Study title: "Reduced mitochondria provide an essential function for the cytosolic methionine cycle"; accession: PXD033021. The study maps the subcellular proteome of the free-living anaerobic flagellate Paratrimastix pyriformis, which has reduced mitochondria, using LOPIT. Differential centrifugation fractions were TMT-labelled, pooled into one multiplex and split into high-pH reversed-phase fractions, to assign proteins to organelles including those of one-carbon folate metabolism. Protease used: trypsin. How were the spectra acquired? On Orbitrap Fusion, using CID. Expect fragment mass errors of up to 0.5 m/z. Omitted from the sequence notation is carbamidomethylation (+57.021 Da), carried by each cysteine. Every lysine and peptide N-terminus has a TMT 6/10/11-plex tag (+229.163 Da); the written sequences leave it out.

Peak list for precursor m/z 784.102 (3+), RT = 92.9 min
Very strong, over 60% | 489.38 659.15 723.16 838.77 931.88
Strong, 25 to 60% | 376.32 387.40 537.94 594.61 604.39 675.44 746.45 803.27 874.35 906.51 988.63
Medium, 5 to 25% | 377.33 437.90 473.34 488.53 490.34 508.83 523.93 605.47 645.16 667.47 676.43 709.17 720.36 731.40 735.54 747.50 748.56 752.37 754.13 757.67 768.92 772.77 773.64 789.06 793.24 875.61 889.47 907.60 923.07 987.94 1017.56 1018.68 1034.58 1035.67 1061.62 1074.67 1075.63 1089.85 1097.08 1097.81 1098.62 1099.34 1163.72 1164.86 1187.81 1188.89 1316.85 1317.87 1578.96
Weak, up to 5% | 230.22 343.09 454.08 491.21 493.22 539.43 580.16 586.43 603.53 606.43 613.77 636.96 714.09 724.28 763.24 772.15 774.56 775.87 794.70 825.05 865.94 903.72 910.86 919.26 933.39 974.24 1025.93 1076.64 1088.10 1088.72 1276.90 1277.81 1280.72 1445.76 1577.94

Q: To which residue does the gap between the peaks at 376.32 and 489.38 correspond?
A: Between the peaks lies a gap of 113.06, matching leucine or isoleucine (L/I), for which the residue mass is 113.08.

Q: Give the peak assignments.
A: 376.32 = y1+ | 489.38 = y2+ | 604.39 = y3+ | 675.44 = y4+ | 746.45 = y5+ | 906.51 = y6+ | 1034.58 = y7+ | 1163.72 = y8+ | 1577.94 = y12+ | 773.64 = b3+ | 387.40 = b3++ | 437.90 = b4++ | 473.34 = b5++ | 1074.67 = b6+ | 537.94 = b6++ | 1187.81 = b7+ | 594.61 = b7++ | 1316.85 = b8+ | 659.15 = b8++ | 723.16 = b9++ | 803.27 = b10++ | 838.77 = b11++ | 874.35 = b12++ | 931.88 = b13++ | 987.94 = b14++ | 586.43 = y3-H2O+ | 889.47 = y6-NH3+ | 1017.56 = y7-NH3+ | 508.83 = y7-H2O++ | 377.33 = y1+ 13C | 490.34 = y2+ 13C | 605.47 = y3+ 13C | 676.43 = y4+ 13C | 747.50 = y5+ 13C | 774.56 = b3+ 13C | 907.60 = y6+ 13C | 1018.68 = y7-NH3+ 13C | 1035.67 = y7+ 13C | 1075.63 = b6+ 13C | 1164.86 = y8+ 13C | 1188.89 = b7+ 13C | 1317.87 = b8+ 13C

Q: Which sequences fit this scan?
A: {"AKDTAELEQCAADLK": 0.99}

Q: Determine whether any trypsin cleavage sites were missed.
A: 1 altogether: after K2.

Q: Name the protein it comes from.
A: Bromodomain adjacent to zinc finger domain protein 1A (PAPYR_677, A0ABQ8UU62), residues 1116 to 1130.

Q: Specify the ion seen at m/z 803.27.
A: At m/z 803.27: b10++, corresponding to the first 10 residues (AKDTAELEQC), charge 2+.

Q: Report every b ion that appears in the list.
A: b3, b4, b5, b6, b7, b8, b9, b10, b11, b12, b13 and b14.